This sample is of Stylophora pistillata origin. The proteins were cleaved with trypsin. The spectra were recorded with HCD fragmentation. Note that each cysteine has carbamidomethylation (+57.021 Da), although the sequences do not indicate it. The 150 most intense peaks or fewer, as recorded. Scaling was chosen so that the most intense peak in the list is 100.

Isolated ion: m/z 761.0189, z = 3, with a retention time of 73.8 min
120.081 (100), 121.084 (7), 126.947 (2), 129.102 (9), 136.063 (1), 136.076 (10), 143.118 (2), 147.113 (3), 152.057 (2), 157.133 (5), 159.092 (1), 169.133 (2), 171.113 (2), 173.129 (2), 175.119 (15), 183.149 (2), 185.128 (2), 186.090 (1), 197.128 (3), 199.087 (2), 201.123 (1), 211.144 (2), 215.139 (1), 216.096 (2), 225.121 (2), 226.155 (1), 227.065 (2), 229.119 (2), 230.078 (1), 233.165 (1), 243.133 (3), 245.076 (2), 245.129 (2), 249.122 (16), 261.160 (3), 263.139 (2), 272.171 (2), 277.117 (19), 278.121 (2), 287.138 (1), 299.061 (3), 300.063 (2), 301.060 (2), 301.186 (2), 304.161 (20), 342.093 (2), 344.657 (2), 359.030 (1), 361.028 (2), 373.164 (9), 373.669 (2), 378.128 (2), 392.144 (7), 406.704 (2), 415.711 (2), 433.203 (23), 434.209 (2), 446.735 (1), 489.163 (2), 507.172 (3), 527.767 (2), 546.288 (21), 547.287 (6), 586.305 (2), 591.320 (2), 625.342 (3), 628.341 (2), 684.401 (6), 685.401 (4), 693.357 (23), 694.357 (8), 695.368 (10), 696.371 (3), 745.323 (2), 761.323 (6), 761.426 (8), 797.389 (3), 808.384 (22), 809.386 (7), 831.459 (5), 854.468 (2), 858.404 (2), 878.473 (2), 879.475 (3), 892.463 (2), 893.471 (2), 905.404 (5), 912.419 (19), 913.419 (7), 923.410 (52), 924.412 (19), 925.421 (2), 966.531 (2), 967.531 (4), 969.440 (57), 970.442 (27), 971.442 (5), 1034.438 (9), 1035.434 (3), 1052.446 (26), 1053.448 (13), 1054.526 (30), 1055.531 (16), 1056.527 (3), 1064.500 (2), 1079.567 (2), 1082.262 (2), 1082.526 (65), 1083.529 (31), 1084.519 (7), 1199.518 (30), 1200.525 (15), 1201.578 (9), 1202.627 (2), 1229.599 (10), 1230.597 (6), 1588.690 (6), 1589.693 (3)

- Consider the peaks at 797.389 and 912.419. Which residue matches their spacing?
  A residue mass of 115.027, that of aspartate (D), matches the observed gap of 115.030.

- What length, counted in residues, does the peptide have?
  The peptide has 19 residues.

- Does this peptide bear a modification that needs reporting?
  Yes, report cyclisation to pyroglutamate on the N-terminus.

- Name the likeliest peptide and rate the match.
  * [Gln->pyro-Glu]-QLPFRGDDGIFEDDFIEER | 99%

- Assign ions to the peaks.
  175.119 = y1, 304.161 = y2, 433.203 = y3, 546.288 = y4, 693.357 = y5, 808.384 = y6, 923.410 = y7, 1052.446 = y8, 1199.518 = y9, 225.121 = b2, 625.342 = b5, 797.389 = b7, 912.419 = b8, 969.440 = b9, 1082.526 = b10, 1229.599 = b11, 1588.690 = b14, 287.138 = y2-NH3, 905.404 = y7-H2O, 1034.438 = y8-H2O, 197.128 = a2, 1054.526 = a10, 143.118 = int GI-CO, 171.113 = int GI, 183.149 = int LP-CO, 211.144 = int LP, 215.139 = int IE-CO, 227.065 = int ED-H2O, 233.165 = int IF-CO, 243.133 = int IE, 245.076 = int ED, 245.129 = int PF, 249.122 = int FE-CO, 261.160 = int IF, 277.117 = int FE, 378.128 = int DDF, 392.144 = int FED, 507.172 = int FEDD, 120.081 = imm F, 121.084 = imm F 13C, 278.121 = int FE 13C, 434.209 = y3 13C, 547.287 = y4 13C, 694.357 = y5 13C, 809.386 = y6 13C, 913.419 = b8 13C, 924.412 = y7 13C, 925.421 = y7 13C2, 970.442 = b9 13C, 971.442 = b9 13C2, 1035.434 = y8-H2O 13C, 1053.448 = y8 13C, 1055.531 = a10 13C, 1056.527 = a10 13C2, 1083.529 = b10 13C, 1200.525 = y9 13C, 1230.597 = b11 13C, 1589.693 = b14 13C

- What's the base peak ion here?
  You are looking at imm F at m/z 120.081, which corresponds to the immonium ion of phenylalanine.

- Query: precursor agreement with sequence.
  Theory gives m/z 761.0184; the error is then +0.6 ppm.

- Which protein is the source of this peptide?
  Sorting nexin-3 (SNX12, A0A2B4S2Z1), residues 106 to 124.

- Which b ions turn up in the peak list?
  b2, b5, b7, b8, b9, b10, b11 and b14.